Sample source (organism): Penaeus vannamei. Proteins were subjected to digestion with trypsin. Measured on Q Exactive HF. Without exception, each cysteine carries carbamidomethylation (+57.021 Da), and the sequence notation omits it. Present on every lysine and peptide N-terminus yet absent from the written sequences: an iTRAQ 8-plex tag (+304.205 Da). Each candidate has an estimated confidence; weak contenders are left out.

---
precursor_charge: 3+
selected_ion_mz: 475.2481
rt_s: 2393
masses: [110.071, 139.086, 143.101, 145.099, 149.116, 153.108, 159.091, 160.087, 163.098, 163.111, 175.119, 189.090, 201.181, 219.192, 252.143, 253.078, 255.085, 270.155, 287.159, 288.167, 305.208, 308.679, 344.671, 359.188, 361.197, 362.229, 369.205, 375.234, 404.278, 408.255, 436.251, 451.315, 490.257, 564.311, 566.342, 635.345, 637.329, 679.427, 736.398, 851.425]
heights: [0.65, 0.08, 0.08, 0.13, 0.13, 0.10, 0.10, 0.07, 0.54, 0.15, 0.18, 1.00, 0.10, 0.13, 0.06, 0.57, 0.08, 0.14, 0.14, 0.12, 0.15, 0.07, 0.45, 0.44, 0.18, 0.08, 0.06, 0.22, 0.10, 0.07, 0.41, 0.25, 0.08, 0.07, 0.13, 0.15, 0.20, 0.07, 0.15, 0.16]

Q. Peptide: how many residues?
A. Number of residues: 9.

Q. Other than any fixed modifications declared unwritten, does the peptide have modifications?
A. No, there is none to report.

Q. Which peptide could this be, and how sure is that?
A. MHDVFDSIR
How sure: confident, 99%

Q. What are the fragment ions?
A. 110.071: imm(H), 344.671: b3^2, 436.251: b1, 375.234: y3, 637.329: y5, 175.119: y1, 851.425: y7, 736.398: y6, 287.159: b2^2, 490.257: y4, 408.255: a1

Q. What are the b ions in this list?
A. b1, b2 and b3.

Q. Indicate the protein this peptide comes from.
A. Innexin (inx, A0A3R7SYY6), residues 1 to 9.

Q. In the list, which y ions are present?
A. y1, y3, y4, y5, y6 and y7.